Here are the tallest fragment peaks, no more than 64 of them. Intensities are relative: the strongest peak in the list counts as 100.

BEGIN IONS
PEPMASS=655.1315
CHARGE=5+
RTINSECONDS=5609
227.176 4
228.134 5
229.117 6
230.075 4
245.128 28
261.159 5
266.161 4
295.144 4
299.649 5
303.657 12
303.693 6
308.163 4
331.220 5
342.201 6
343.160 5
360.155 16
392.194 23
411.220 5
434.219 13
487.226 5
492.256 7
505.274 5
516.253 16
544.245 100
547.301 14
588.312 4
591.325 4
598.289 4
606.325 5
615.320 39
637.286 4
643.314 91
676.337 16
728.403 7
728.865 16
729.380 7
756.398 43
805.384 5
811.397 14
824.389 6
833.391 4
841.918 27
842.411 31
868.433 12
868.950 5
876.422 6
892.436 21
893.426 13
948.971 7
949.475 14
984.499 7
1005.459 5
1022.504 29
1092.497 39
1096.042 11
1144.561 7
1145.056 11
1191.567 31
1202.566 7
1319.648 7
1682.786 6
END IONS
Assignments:
227.18,int(II)
229.12,int(ID)
245.13,int(PF)
261.16,int(FL)
266.16,int(HK)
295.14,int(FF)
342.20,int(IID)
360.16,int(DPF)
392.19,int(PFF)
434.22,y3
487.23,b4
492.26,int(PEHK)
516.25,a5
544.25,b5
547.30,y4
591.33,int(PEHKV)
606.33,int(PFFLT)
615.32,a6
643.31,b6
676.34,y5
728.40,a7
728.87,y12++
756.40,b7
805.38,y6
833.39,y14-NH3++
841.92,y14++
876.42,y7
892.44,y15++
948.97,y16++
949.48,y16++ 13C
984.50,b9
1005.46,y8
1022.50,y17++
1092.50,y9
1096.04,y18++
1144.56,y19++
1145.06,y19++ 13C
1191.57,y10
1319.65,y11
1682.79,y14
Proposed sequence: RSENGVIIDPFFLTPEHKVSEAEELMQR
Match probability: 0.99
Alternatives: none close
Mods: none | Formula: C144H227N39O46S | Monoisotopic mass: 3270.6343 Da | Cleavages seen: 20 of 27 | From protein: Inosine-5'-monophosphate dehydrogenase (guaB, A0AAX1K1D5) | Taxon: Streptococcus mutans | Observed mass: 3270.621 Da | Order not fixed by the main ion series: R1-N4, I8-D9, P15-E16, M26-R28

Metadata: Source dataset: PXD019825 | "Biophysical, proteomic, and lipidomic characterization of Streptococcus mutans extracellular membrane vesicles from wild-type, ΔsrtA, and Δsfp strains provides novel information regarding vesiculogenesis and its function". The material is from Streptococcus mutans serotype C. Proteins were digested with trypsin. Instrument of acquisition: Q Exactive HF.